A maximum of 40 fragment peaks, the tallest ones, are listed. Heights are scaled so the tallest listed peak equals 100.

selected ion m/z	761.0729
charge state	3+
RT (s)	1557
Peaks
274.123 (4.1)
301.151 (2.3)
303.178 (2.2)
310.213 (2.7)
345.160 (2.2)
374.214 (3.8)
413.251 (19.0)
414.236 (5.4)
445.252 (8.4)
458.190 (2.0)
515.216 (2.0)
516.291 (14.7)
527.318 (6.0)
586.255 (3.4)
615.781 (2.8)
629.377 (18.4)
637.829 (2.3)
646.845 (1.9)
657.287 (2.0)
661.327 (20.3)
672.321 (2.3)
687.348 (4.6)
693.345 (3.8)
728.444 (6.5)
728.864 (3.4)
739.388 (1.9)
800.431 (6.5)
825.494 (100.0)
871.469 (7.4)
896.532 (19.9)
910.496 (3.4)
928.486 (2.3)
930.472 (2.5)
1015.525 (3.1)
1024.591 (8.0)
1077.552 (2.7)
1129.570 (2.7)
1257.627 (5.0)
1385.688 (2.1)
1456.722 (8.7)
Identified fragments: y3 = 303.178 | y4 = 374.214 | y5 = 445.252 | y6 = 516.291 | y7 = 629.377 | y8 = 728.444 | y9 = 825.494 | y9^2 = 413.251 | y10 = 896.532 | y11 = 1024.591 | b3 = 301.151 | b4 = 414.236 | b5 = 527.318 | b6 = 687.348 | b7 = 800.431 | b8 = 871.469 | b9 = 928.486 | b10 = 1015.525 | b12 = 1129.570 | b13 = 1257.627 | b14 = 1385.688 | b14^2 = 693.345 | b15 = 1456.722 | b15^2 = 728.864 | internal-LC[+57.0215] = 274.123 | internal-PVL = 310.213 | internal-C[+57.0215]LA = 345.160
Sequence: GKDILC[+57.0215]LAGSGGQQAPVLAAAGAR
Confidence: confident
Other contenders: none in contention
Modified residues: carbamidomethylation on C6
Explained intensity: 85%
Cleavages seen: 18 of 23
Neutral mass: 2280.197 Da

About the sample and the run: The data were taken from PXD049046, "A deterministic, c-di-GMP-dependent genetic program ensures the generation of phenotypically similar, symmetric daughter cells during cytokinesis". Derived from Myxococcus xanthus. Enzymatic digestion was performed using trypsin. How were the spectra acquired? On Orbitrap Exploris 480, using HCD.